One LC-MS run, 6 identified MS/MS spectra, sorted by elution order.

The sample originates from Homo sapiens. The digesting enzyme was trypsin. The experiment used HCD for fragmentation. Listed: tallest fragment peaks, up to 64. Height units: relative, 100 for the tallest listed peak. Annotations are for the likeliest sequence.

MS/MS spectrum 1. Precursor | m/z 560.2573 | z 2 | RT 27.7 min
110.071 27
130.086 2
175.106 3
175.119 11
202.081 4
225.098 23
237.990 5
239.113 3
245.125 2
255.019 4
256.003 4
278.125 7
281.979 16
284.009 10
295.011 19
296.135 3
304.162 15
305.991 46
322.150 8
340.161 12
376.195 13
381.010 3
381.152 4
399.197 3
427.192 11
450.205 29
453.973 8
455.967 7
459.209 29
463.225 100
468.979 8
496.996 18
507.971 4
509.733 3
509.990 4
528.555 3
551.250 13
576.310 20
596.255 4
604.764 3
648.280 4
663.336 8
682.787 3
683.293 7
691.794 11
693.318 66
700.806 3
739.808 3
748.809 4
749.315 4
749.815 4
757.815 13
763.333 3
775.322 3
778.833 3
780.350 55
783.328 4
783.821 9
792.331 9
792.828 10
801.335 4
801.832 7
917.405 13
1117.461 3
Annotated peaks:
* 175.119 = y1
* 304.162 = y2
* 693.318 = y5
* 780.350 = y6
* 917.405 = y7
* 459.209 = y7++
* 509.733 = y8++
* 340.161 = b3
* 427.192 = b4
* 763.333 = y6-NH3
* 450.205 = y7-H2O++
* 322.150 = b3-H2O
* 175.106 = a2
* 399.197 = a4
* 551.250 = precursor-H2O++
* 110.071 = imm. H
Candidate: TTHSPYEER [0.99]
Modifications: none; Monoisotopic mass: 1118.4993 Da; Intensity explained: 39%; Order not fixed by the main ion series: P5-E7

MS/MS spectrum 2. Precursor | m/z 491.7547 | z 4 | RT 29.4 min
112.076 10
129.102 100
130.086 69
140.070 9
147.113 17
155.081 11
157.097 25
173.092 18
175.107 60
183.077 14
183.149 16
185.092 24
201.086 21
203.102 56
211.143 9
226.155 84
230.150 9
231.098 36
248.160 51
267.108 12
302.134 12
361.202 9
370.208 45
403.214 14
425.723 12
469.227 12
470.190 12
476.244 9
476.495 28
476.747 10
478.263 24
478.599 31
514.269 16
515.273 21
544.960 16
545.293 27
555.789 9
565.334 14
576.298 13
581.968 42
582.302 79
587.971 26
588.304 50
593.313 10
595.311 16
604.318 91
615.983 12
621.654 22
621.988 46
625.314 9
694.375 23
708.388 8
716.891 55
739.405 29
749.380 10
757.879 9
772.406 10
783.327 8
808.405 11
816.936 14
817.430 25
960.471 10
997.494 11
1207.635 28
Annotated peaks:
* 147.113 = y1
* 248.160 = y2
* 739.405 = y6
* 370.208 = y6++
* 997.494 = y8
* 555.789 = y9++
* 1207.635 = y10
* 604.318 = y10++
* 403.214 = y10+++
* 716.891 = y12++
* 478.263 = y12+++
* 816.936 = y14++
* 544.960 = y14+++
* 587.971 = y15+++
* 621.654 = y16+++
* 203.102 = b2
* 129.102 = y1-H2O
* 130.086 = y1-NH3
* 230.150 = y2-H2O
* 361.202 = y6-H2O++
* 425.723 = y7-H2O++
* 595.311 = y10-H2O++
* 772.406 = y13-H2O++
* 185.092 = b2-H2O
* 175.107 = a2
* 173.092 = EA-CO internal
* 183.077 = EA-H2O internal
* 183.149 = PL-CO internal
* 201.086 = EA internal
* 211.143 = PL internal
* 226.155 = PK internal
* 231.098 = TE internal
* 267.108 = HE internal
* 302.134 = TEA internal
* 469.227 = PLEE internal
* 565.334 = PKPLE internal
* 694.375 = PKPLEE internal
* 478.599 = y12+++ isotope
* 545.293 = y14+++ isotope
* 588.304 = y15+++ isotope
* 621.988 = y16+++ isotope
* 817.430 = y14++ isotope
Candidate: TTEAEPKPLEEPKHETK [0.99]
Modifications: none; Monoisotopic mass: 1962.9898 Da; Intensity explained: 77%; Order not fixed by the main ion series: A4-E5, P6-K7, P12-E15

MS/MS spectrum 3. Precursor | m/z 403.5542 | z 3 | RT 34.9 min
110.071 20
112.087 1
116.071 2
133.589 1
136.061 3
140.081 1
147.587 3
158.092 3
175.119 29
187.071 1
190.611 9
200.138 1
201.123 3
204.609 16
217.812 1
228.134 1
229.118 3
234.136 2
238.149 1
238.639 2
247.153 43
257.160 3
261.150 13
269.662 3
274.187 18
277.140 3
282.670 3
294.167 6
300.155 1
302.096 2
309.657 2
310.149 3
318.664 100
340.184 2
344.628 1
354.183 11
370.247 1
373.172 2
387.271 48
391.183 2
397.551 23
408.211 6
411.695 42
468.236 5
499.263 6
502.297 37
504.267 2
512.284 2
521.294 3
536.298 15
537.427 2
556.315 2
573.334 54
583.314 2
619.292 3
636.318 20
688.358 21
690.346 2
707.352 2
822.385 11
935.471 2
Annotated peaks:
* 175.119 = y1
* 274.187 = y2
* 387.271 = y3
* 502.297 = y4
* 573.334 = y5
* 688.358 = y6
* 536.298 = y9++
* 294.167 = b2
* 147.587 = b2++
* 408.211 = b3
* 204.609 = b3++
* 521.294 = b4
* 261.150 = b4++
* 636.318 = b5
* 318.664 = b5++
* 707.352 = b6
* 354.183 = b6++
* 822.385 = b7
* 411.695 = b7++
* 935.471 = b8
* 468.236 = b8++
* 158.092 = y1-NH3
* 257.160 = y2-NH3
* 370.247 = y3-NH3
* 277.140 = b2-NH3
* 391.183 = b3-NH3
* 504.267 = b4-NH3
* 619.292 = b5-NH3
* 309.657 = b5-H2O++
* 310.149 = b5-NH3++
* 397.551 = precursor-H2O+++
* 187.071 = DA internal
* 200.138 = NL-CO internal
* 201.123 = LD-CO internal
* 228.134 = NL internal
* 229.118 = LD internal
* 300.155 = LDA internal
* 302.096 = DAD internal
* 499.263 = RNLD internal
* 110.071 = imm. H
* 112.087 = imm. R-NH3
Candidate: HRNLDADLVR [0.99]
Modifications: none; Monoisotopic mass: 1207.6422 Da; Intensity explained: 86%; Order not fixed by the main ion series: none

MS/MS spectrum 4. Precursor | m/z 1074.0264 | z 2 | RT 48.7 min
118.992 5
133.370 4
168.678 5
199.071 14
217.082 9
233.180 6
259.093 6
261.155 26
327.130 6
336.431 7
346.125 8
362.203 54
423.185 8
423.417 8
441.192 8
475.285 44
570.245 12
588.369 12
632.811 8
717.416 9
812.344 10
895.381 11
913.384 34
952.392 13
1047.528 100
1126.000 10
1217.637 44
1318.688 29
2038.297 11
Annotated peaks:
* 261.155 = y2
* 362.203 = y3
* 475.285 = y4
* 588.369 = y5
* 717.416 = y6
* 1047.528 = y9
* 1217.637 = y11
* 1318.688 = y12
* 441.192 = b4-NH3
* 570.245 = b5-NH3
* 812.344 = b7-NH3
* 913.384 = b8-NH3
* 199.071 = SE-H2O internal
* 217.082 = SE internal
* 259.093 = EE internal
* 346.125 = SEE internal
Candidate: QLSEEQNTGISQDEILTNK [0.90]
Modifications: none; Monoisotopic mass: 2146.0390 Da; Intensity explained: 80%; Order not fixed by the main ion series: Q1-N7, G9-I10, S11-D13, N18-K19

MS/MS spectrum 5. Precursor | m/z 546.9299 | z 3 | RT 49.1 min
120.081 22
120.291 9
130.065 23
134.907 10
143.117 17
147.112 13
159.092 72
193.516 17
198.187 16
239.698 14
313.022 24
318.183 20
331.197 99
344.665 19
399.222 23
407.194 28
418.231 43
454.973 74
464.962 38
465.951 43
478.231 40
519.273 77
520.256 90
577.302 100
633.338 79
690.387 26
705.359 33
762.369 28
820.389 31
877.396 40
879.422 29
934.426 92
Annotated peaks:
* 147.112 = y1
* 331.197 = y3
* 418.231 = y4
* 519.273 = y5
* 705.359 = y6
* 820.389 = y7
* 877.396 = y8
* 520.256 = b4
* 633.338 = b5
* 762.369 = b6
* 934.426 = b8
* 344.665 = y6-NH3++
* 120.081 = imm. F
* 159.092 = imm. W
Candidate: DRTFLEGDWTSPSK [0.99]
Modifications: none; Monoisotopic mass: 1637.7686 Da; Intensity explained: 57%; Order not fixed by the main ion series: D1-F4, P12-S13

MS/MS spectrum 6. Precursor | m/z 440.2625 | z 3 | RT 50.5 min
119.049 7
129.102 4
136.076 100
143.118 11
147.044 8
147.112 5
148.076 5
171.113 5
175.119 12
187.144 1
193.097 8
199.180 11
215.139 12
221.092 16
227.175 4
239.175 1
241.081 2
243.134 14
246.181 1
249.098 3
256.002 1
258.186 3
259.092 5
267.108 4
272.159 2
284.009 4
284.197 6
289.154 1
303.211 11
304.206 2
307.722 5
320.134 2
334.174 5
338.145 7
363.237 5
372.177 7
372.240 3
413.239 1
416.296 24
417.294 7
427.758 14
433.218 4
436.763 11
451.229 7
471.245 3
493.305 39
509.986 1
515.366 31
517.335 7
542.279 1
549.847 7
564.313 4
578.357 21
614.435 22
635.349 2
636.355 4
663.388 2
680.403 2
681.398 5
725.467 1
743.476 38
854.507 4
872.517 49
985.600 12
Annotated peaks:
* 175.119 = y1
* 303.211 = y2
* 416.296 = y3
* 515.366 = y4
* 258.186 = y4++
* 614.435 = y5
* 307.722 = y5++
* 743.476 = y6
* 372.240 = y6++
* 872.517 = y7
* 436.763 = y7++
* 985.600 = y8
* 493.305 = y8++
* 549.847 = y9++
* 578.357 = y10++
* 221.092 = b2
* 334.174 = b3
* 725.467 = y6-H2O
* 363.237 = y6-H2O++
* 854.507 = y7-H2O
* 427.758 = y7-H2O++
* 564.313 = b10-NH3++
* 193.097 = a2
* 143.118 = GI-CO internal
* 171.113 = GI internal
* 199.180 = II-CO internal
* 215.139 = IE-CO internal
* 227.175 = II internal
* 241.081 = EE-H2O internal
* 243.134 = IE internal
* 259.092 = EE internal
* 284.197 = GII internal
* 372.177 = IEE internal
* 413.239 = GIIE internal
* 471.245 = IEEV internal
* 136.076 = imm. Y
Candidate: YGIIEEVVIKR [0.99]
Modifications: none; Monoisotopic mass: 1317.7656 Da; Intensity explained: 84%; Order not fixed by the main ion series: none